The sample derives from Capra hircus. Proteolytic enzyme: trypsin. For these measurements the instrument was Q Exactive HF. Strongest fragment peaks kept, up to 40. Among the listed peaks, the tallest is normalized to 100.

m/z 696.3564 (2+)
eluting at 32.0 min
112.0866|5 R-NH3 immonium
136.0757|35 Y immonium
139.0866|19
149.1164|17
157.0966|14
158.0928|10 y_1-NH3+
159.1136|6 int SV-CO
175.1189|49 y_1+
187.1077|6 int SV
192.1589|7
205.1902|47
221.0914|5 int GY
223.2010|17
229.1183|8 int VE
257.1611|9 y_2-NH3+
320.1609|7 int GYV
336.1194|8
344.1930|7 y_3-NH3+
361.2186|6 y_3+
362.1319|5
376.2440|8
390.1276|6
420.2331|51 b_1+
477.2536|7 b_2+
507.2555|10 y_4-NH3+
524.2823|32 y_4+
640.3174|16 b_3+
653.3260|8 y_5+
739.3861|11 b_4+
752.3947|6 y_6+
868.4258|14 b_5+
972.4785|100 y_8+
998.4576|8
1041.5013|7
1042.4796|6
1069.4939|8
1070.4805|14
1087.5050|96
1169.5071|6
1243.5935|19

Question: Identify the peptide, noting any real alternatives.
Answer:
#1 [+304.2054]-N[+0.9840]GYVEYSVR, probability 99%

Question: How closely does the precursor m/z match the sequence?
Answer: The error is -3.8 ppm relative to the theoretical m/z of 696.3591.

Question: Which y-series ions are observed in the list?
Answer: y1, y3, y4, y5, y6 and y8.